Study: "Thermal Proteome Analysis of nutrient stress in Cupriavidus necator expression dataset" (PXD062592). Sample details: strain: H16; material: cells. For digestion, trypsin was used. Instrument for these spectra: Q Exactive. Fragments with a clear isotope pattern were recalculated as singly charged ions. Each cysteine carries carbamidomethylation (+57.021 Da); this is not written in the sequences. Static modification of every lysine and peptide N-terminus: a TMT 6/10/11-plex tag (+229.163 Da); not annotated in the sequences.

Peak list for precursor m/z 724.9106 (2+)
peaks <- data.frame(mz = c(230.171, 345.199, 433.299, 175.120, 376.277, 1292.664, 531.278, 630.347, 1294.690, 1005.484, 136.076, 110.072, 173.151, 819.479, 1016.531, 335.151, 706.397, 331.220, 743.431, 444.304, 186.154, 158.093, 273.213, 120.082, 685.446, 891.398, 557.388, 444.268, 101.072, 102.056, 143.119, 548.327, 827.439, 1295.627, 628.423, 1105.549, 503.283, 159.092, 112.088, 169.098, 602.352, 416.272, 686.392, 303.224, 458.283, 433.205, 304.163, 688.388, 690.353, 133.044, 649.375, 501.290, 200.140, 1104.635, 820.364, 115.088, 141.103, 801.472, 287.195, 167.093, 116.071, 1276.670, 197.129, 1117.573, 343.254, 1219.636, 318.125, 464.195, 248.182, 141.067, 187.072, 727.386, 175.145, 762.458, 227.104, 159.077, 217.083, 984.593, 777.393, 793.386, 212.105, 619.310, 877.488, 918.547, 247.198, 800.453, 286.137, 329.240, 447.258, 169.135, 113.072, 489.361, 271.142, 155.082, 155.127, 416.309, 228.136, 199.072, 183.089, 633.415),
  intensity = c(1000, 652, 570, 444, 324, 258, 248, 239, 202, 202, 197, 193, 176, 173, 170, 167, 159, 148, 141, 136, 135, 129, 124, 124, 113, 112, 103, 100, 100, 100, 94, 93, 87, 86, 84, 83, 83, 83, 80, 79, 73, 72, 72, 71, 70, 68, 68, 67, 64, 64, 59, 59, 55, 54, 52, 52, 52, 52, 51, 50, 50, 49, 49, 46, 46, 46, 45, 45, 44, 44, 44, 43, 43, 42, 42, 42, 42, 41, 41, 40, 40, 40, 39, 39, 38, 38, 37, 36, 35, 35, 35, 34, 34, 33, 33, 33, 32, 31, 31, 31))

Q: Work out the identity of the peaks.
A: 376.277 y1; 433.299 y2; 548.327 y3; 649.375 y4; 706.397 y5; 819.479 y6; 918.547 y7; 1104.635 y8; 345.199 b1; 531.278 b2; 630.347 b3; 743.431 b4; 800.453 b5; 1016.531 b7; 416.272 y2-17; 688.388 y5-18; 801.472 y6-18; 503.283 a2; 602.352 a3; 159.092 imm W; 230.171 whole tag

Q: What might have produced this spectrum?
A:
  DWVLGTN(deam)GK [confident, 99%]

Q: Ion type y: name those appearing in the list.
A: y1, y2, y3, y4, y5, y6, y7 and y8.

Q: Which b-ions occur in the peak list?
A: b1, b2, b3, b4, b5 and b7.

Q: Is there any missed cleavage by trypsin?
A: Count: 0.

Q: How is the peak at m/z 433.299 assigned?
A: The ion y2 gives the peak at m/z 433.299; it corresponds to the last 2 residues (GK), charge 1+.